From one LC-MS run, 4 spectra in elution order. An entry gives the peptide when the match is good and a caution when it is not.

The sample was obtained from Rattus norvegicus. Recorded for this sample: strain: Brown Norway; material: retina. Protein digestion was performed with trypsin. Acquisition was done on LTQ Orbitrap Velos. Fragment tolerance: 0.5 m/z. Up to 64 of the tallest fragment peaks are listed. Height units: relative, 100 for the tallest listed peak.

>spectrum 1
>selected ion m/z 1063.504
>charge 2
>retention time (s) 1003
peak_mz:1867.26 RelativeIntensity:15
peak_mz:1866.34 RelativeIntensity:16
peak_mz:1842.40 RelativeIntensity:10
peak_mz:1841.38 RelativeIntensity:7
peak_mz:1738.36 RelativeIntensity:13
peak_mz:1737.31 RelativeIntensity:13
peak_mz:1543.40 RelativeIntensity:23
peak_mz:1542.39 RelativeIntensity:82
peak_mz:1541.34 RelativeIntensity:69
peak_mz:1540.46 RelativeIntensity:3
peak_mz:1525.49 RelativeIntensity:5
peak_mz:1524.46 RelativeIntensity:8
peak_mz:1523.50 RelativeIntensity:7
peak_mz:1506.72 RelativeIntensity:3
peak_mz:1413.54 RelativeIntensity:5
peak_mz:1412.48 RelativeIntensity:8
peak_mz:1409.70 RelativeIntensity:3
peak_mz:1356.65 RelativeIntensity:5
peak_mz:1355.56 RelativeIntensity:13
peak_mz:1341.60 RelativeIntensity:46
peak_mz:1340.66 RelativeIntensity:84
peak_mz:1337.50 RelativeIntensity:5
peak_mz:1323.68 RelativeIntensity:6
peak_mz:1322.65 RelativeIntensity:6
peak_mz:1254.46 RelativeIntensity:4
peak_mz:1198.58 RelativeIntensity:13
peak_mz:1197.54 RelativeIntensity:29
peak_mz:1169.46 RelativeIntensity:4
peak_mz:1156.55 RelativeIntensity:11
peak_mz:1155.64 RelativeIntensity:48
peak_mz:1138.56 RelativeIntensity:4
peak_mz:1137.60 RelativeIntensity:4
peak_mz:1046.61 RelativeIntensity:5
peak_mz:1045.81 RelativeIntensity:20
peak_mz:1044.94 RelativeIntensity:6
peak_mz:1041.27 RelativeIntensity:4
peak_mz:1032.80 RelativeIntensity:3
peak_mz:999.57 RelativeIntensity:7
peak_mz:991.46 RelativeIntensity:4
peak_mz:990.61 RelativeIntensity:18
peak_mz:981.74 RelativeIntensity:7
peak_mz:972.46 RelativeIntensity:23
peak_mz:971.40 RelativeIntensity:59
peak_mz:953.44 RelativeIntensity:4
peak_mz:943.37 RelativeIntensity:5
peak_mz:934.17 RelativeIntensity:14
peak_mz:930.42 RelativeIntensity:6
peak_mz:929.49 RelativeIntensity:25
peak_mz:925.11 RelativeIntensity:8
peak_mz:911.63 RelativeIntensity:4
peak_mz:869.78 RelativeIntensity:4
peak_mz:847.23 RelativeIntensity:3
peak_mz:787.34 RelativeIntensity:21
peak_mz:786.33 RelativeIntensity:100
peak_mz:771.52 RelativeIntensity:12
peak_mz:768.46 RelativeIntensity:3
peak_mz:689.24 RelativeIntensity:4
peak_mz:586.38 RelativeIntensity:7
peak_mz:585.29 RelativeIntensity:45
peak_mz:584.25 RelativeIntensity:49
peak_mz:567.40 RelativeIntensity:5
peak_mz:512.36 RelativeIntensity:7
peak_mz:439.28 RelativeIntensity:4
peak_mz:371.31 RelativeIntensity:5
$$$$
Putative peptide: GARPSDSN[Deamidated]GQPEGTGEPVELK
Conf.: confident
Fragment ions:
786.33 → b_8
1340.66 → y_13
1542.39 → y_15
1541.34 → b_16
971.40 → b_10
584.25 → b_6
1155.64 → y_11
1341.60 → y_13 M+1
1197.54 → b_12
929.49 → y_9
1543.40 → y_15 M+1
972.46 → b_10 M+1
787.34 → b_8 M+1
990.61 → b_20^2 or y_19-18^2
934.17 → b_19^2
1198.58 → b_12 M+1
1355.56 → b_14
771.52 → y_7
1156.55 → y_11 M+1
1524.46 → b_16-17
925.11 → b_19-18^2
1412.48 → b_15
1523.50 → b_16-18
999.57 → y_19^2
1323.68 → y_13-17
1322.65 → y_13-18
930.42 → y_9 M+1
1525.49 → b_16-17 M+1
1356.65 → b_14 M+1
371.31 → y_3-18
943.37 → a_10
1413.54 → b_15 M+1
1337.50 → b_14-18
1254.46 → b_13
1137.60 → y_11-18
953.44 → b_10-18
1169.46 → a_12
768.46 → b_8-18

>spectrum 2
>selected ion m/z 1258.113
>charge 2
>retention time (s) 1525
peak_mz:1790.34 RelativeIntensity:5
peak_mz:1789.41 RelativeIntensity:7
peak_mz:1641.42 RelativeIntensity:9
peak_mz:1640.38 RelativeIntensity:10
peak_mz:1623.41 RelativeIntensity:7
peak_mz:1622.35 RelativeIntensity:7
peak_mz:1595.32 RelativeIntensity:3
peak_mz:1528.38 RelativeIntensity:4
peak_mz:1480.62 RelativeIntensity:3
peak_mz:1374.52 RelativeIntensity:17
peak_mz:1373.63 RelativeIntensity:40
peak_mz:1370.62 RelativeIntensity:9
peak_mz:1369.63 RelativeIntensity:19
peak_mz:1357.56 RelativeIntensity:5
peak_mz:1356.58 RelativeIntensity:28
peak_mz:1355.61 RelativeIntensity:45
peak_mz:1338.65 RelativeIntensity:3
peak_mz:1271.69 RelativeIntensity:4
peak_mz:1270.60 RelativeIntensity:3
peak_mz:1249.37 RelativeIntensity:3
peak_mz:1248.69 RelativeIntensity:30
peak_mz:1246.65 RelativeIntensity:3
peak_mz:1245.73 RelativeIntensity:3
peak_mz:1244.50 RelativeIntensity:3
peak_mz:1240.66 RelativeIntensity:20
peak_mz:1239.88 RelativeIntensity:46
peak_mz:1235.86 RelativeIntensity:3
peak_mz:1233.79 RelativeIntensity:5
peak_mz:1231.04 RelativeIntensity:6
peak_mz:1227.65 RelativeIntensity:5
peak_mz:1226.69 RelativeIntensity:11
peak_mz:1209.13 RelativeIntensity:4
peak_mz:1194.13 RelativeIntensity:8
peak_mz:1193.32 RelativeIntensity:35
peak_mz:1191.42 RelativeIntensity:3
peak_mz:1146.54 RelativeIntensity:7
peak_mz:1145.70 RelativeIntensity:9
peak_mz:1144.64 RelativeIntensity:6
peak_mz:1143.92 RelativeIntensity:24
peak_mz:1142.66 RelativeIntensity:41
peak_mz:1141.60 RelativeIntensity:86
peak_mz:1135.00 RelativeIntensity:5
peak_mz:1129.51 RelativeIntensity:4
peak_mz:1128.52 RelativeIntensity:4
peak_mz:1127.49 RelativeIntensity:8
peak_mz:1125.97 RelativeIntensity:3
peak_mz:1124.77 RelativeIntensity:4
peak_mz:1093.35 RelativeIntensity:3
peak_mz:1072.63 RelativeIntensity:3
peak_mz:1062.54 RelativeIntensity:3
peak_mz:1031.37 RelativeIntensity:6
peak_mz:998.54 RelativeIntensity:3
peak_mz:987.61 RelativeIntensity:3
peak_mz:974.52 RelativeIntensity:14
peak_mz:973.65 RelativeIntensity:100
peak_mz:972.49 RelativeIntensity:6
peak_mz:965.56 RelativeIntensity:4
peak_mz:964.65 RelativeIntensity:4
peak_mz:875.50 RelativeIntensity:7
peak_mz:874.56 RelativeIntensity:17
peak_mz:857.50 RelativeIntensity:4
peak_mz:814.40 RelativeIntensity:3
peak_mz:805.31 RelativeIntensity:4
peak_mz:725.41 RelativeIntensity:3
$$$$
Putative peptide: EVPGADRYQEVEPGIPGSAATSQR picked at isotope +1
Conf.: confident
Fragment ions:
973.65 → y_18^2
1141.60 → y_12
1355.61 → b_12-18
1142.66 → y_12 M+1
1373.63 → b_12
1193.32 → y_23^2
1248.69 → precursor-18^2
1143.92 → y_22^2
1369.63 → y_14
874.56 → y_9
1374.52 → b_12 M+1
1226.69 → b_11-18
1370.62 → y_14 M+1
1145.70 → b_10
1127.49 → b_10-18
1146.54 → b_10 M+1
875.50 → y_9 M+1
857.50 → y_9-17
1244.50 → b_11
1270.60 → y_13
725.41 → b_7
987.61 → y_10
1480.62 → y_15-18
998.54 → b_9-18

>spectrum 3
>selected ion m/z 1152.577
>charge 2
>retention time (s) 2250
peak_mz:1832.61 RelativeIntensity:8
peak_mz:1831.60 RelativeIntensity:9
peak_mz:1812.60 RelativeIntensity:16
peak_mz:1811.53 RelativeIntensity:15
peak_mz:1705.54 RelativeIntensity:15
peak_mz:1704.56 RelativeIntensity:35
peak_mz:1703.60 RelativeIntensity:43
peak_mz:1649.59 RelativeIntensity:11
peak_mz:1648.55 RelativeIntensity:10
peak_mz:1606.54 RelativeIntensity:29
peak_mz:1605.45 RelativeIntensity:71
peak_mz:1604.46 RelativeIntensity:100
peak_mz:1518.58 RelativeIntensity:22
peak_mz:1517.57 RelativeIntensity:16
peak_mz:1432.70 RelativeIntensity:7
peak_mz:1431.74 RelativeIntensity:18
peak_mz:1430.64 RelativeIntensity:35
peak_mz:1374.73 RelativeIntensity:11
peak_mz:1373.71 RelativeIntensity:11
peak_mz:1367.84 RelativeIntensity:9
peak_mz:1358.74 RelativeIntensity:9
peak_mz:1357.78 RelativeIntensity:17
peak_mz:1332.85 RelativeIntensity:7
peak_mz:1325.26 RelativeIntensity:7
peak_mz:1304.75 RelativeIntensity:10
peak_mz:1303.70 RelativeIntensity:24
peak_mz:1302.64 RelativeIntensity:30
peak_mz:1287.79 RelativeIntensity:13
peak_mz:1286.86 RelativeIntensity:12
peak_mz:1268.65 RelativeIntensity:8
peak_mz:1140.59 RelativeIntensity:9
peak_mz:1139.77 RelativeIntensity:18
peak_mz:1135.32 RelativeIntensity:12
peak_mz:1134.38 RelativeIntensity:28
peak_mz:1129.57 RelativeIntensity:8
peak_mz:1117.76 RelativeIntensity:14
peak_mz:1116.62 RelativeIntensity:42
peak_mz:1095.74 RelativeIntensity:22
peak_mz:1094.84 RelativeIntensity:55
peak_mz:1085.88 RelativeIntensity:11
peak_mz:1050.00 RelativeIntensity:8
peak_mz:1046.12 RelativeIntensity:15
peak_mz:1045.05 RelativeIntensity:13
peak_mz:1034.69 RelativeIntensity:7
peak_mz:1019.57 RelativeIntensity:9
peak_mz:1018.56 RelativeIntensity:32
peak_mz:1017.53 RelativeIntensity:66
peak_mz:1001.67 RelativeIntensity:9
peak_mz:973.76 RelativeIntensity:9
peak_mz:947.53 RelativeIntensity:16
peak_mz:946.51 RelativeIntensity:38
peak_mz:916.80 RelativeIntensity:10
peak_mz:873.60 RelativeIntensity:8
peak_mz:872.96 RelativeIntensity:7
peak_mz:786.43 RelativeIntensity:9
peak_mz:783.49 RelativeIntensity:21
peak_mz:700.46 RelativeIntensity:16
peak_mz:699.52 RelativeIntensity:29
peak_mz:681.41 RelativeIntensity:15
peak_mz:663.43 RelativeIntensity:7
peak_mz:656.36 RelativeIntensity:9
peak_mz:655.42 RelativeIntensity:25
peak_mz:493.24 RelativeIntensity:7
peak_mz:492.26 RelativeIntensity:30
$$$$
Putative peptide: DVGSLKVSSGAWVAYQYPGYR picked at isotope +1
Conf.: confident
Fragment ions:
1604.46 → y_14
1605.45 → y_14 M+1
1017.53 → y_8
1094.84 → y_20^2
1703.60 → y_15
1116.62 → y_9
946.51 → y_7
1430.64 → y_12
1704.56 → y_15 M+1
1018.56 → y_8 M+1
492.26 → y_4
1302.64 → y_10
699.52 → b_7
655.42 → y_5
1303.70 → y_10 M+1
783.49 → y_6
1431.74 → y_12 M+1
1357.78 → b_14
947.53 → y_7 M+1
700.46 → b_7 M+1
1517.57 → y_13
681.41 → b_7-18
1117.76 → y_9 M+1
1045.05 → y_19^2
1286.86 → b_13
1373.71 → y_11
1374.73 → y_11 M+1
916.80 → y_16^2
1001.67 → b_11
786.43 → b_8
656.36 → y_5 M+1
1358.74 → b_14 M+1
1268.65 → b_13-18
873.60 → b_9
493.24 → y_4 M+1

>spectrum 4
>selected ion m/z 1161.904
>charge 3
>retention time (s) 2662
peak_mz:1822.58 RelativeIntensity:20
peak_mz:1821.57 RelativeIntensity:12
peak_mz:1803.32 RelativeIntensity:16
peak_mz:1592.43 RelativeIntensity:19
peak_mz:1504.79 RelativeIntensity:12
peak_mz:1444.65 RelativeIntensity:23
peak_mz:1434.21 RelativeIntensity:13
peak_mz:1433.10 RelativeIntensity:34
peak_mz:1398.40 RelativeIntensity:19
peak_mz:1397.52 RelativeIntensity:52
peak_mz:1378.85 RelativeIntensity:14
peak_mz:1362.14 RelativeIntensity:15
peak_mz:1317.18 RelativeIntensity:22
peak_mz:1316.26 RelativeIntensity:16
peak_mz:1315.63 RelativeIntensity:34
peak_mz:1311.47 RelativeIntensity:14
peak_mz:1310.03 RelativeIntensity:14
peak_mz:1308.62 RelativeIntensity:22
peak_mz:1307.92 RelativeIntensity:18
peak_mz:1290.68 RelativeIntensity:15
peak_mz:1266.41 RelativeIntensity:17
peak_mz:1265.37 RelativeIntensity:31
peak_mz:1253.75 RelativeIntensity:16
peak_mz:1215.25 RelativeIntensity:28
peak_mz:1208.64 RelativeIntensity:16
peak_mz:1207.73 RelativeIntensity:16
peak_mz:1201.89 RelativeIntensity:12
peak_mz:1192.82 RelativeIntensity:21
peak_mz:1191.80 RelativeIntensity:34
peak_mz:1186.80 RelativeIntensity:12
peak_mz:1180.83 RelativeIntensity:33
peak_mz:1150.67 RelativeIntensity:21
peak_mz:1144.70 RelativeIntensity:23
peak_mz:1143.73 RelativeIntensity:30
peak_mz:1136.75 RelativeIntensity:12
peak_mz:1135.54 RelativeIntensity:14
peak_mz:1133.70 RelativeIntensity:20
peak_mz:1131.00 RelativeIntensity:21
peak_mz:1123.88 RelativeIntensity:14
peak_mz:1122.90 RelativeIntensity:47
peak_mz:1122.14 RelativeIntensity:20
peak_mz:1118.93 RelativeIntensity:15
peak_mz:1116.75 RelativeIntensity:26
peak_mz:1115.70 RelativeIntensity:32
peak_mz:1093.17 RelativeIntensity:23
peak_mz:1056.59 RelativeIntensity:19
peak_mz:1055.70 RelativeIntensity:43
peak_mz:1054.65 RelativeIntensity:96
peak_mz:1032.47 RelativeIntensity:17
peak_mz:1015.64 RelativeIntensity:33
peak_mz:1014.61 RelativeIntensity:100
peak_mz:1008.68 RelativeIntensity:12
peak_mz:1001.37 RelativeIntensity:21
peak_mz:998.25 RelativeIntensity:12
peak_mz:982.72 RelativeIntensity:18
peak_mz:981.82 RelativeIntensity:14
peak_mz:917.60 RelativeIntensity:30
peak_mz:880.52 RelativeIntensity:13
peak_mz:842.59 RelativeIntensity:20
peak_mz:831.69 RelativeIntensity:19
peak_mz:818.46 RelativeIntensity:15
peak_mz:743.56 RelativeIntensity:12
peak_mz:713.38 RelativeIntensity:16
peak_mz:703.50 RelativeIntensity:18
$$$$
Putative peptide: ESC[Carbamidomethyl]LEAYTGIVQGLKGDQEN[Deamidated]VHPDVMLVQPR
Conf.: leaning
Lower-ranked matches: ESC[Carbamidomethyl]LEAYTGIVQGLKGDQ[Deamidated]ENVHPDVMLVQPR (doubtful); ESC[Carbamidomethyl]LEAYTGIVQ[Deamidated]GLKGDQENVHPDVMLVQPR (doubtful)
Fragment ions for the first candidate:
1054.65 → y_9
1397.52 → y_25^2
1055.70 → y_9 M+1
1191.80 → y_10
1433.10 → y_26^2
1180.83 → y_21^2
1265.37 → y_23^2
917.60 → y_16^2
1131.00 → y_20^2
1192.82 → y_10 M+1
842.59 → y_7
703.50 → y_12^2
1316.26 → y_24^2
1362.14 → b_25-18^2
1290.68 → y_11
1504.79 → b_14-17
743.56 → y_6